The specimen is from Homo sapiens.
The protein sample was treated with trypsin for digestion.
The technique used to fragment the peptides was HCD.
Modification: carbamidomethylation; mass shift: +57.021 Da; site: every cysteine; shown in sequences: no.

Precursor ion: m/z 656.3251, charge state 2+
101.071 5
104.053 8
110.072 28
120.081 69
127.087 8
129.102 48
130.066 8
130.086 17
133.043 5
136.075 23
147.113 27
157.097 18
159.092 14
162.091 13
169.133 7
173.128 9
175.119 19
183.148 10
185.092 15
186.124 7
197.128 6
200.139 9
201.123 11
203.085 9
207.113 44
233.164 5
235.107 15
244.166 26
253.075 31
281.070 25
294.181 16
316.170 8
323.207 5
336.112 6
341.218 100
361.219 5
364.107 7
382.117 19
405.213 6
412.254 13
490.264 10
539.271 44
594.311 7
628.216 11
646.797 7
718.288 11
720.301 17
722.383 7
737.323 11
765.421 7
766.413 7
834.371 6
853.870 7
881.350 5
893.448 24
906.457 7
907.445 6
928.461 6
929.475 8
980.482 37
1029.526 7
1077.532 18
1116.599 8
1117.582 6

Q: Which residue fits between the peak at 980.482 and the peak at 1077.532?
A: The residue matching the gap of 97.050 is proline (P), residue mass 97.053.

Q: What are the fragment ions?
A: 120.081 = imm(F), 129.102 = y1-18, 130.086 = y1-17, 136.075 = imm(Y), 147.113 = y1, 157.097 = int. SP-28, 185.092 = int. SP, 207.113 = a2, 235.107 = b2, 244.166 = y2, 323.207 = y3-18, 341.218 = y3, 412.254 = y4, 539.271 = y10^2, 722.383 = y6, 893.448 = y8, 980.482 = y9, 1077.532 = y10

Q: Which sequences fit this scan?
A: FSPSGNYFAPPK 99%

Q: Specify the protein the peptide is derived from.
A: Dynein axonemal heavy chain 12 (DNAH12, Q6ZR08), residues 2742 to 2753.

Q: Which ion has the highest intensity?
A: m/z 341.218 corresponds to y3, i.e. the last 3 residues (PPK), charge 1+.

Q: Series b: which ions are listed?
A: b2.

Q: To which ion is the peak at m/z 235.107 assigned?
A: The identity of the m/z 235.107 peak is b2: the first 2 residues (FS), charge 1+.